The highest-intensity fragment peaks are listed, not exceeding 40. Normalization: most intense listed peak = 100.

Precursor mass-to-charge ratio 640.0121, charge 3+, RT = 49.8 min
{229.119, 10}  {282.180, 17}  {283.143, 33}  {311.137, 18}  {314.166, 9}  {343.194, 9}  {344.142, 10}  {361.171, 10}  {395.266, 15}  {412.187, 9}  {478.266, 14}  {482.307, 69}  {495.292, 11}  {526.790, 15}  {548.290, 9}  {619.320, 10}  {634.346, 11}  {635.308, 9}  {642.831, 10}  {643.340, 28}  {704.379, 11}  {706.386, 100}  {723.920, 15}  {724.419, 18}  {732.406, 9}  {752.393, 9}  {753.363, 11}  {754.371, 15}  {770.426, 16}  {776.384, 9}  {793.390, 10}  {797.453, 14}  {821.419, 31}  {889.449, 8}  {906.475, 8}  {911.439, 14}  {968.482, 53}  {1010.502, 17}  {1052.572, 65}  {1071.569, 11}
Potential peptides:
- DIDQPALIPHIAEASSLK (fairly high)
Modified residues: none
Formula: C85H140N22O28
Calculated mass: 1917.0207 Da
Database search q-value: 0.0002
Observed mass: 1917.014 Da
Order not shown by the fragments: D1-I2, P5-L7, H10-A12, E13-K18
Labelled peaks: y10+ = 1052.572, b16-NH3++ = 821.419, y14++ iso1 = 724.419, internal PAL = 282.180, y10++ = 526.790, y14++ = 723.920, internal PALI = 395.266, y9++ = 478.266, y6+ = 634.346, b7+ = 753.363, b3+ = 344.142, b2+ = 229.119, internal PHIAEA = 619.320

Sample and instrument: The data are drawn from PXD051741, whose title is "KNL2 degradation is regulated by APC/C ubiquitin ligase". The analysed material came from Arabidopsis thaliana. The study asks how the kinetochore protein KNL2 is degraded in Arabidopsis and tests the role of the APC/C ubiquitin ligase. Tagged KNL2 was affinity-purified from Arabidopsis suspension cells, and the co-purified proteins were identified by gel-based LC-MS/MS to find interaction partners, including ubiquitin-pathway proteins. Protease: trypsin. Spectrometer: maXis.